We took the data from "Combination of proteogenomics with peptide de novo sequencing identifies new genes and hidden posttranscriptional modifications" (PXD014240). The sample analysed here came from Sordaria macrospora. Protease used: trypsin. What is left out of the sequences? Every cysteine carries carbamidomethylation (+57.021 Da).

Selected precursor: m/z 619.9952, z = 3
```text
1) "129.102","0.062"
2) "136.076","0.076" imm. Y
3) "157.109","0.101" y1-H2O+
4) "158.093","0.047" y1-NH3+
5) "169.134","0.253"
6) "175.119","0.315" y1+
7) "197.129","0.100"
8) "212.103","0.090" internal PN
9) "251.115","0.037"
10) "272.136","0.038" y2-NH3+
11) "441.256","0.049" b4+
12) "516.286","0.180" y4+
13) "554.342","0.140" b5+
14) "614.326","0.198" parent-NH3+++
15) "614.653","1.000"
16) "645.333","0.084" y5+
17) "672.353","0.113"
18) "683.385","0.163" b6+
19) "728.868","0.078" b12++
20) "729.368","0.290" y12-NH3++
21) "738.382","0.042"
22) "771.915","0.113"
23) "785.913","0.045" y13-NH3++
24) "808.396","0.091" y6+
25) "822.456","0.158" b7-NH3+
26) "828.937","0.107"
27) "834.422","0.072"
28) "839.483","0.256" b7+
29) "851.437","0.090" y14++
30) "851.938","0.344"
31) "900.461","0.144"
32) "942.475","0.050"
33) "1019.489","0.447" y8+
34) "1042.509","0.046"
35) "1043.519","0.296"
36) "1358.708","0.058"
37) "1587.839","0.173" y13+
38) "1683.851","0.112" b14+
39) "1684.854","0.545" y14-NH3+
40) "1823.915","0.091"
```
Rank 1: RNLGLERPNYENLNR
Est. probability: 99%
Formula: C78H128N28O25
Explained intensity: 56%
Cleavages seen: 11 of 14
Precursor neutral mass: 1856.964 Da
Order taken from the database: L3-G4, P8-N9, L13-N14